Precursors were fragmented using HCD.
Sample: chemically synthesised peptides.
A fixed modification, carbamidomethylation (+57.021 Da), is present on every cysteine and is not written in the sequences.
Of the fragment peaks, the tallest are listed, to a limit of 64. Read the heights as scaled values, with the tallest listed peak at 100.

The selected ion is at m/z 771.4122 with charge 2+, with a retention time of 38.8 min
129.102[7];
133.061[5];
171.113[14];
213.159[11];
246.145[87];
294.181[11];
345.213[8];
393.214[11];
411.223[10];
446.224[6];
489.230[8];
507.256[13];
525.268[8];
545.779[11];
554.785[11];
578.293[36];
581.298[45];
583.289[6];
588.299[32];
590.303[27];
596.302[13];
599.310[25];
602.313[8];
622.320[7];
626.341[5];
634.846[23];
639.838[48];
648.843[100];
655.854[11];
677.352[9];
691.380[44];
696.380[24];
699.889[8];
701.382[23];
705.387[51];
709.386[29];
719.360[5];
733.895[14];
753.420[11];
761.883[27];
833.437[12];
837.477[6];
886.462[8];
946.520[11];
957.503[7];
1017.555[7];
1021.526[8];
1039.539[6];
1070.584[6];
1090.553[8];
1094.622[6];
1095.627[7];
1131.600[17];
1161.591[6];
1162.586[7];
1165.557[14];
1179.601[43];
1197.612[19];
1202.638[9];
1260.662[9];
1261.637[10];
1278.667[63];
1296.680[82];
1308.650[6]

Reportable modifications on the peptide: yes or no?
No.

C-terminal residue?
G, glycine.

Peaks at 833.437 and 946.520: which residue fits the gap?
Peak-to-peak difference 113.083; matches leucine or isoleucine (L/I), residue mass 113.084.

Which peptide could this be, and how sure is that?
EPLANAIKSDSAVIGG
P(correct): 0.99

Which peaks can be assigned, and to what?
- b13^2+, 648.843
- y3, 246.145
- b13, 1296.680
- b13-H2O, 1278.667
- b14^2+, 705.387
- b13-H2O^2+, 639.838
- b7-H2O, 691.380
- b12-H2O, 1179.601
- b6-H2O, 578.293
- b7, 709.386
- b12-H2O^2+, 590.303
- b12^2+, 599.310
- b14-H2O^2+, 696.380
- b12, 1197.612
- y12, 1131.600
- internal AV, 171.113
- b15^2+, 733.895
- b5-H2O, 507.256
- b6, 596.302
- y9, 833.437
- b4-H2O, 393.214
- b11-H2O^2+, 554.785
- internal VI, 213.159
- y10, 946.520
- b4, 411.223
- y13, 1202.638
- b10-H2O, 1021.526
- y4, 345.213
- b5, 525.268
- y11, 1017.555
- b10, 1039.539
- b8, 837.477
- y2, 133.061

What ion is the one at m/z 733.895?
That peak, m/z 733.895, is b15^2+: the first 15 residues (EPLANAIKSDSAVIG), charge 2+.

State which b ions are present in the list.
b4, b5, b6, b7, b8, b10, b12, b13, b14 and b15.

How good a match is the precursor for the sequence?
The calculated m/z is 771.4121, so the error is +0.1 ppm.

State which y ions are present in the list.
y2, y3, y4, y9, y10, y11, y12 and y13.